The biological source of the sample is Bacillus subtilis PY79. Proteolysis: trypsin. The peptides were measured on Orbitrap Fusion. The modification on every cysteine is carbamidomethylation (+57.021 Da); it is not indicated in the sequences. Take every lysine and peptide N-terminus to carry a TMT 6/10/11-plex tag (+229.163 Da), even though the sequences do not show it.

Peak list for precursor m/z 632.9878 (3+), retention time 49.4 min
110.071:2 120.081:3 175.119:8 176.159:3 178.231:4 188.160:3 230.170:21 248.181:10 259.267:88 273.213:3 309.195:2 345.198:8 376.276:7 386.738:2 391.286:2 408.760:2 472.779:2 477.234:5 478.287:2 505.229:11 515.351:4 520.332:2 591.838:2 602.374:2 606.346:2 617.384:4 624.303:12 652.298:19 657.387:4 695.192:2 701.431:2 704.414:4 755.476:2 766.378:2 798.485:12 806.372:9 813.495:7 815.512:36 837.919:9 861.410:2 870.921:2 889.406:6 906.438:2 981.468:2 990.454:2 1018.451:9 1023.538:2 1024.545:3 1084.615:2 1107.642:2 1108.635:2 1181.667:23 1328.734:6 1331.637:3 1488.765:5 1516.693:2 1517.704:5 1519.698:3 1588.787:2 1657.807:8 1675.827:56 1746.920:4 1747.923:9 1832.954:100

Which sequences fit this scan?
DCFPGM[+15.9949]EPWKR (firm, 99%)

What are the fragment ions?
imm F	120.081
y1+	175.119
tag ion	230.170
b1+	345.198
y5++	472.779
a2+	477.234
b2+	505.229
y2-NH3+	515.351
a3+	624.303
b3+	652.298
y3-NH3+	701.431
y4-NH3+	798.485
b5+	806.372
y4+	815.512
b6-CH4SO+	889.406
b7-CH4SO+	1018.451
y7-CH4SO+	1084.615
y8-CH4SO+	1181.667
y9-CH4SO+	1328.734
y10-CH4SO+	1488.765

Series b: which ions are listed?
b1, b2, b3 and b5.

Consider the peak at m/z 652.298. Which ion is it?
The peak at m/z 652.298 is assigned to b3+, which represents the first 3 residues (DCF), charge 1+.

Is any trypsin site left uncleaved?
1 missed: after K10.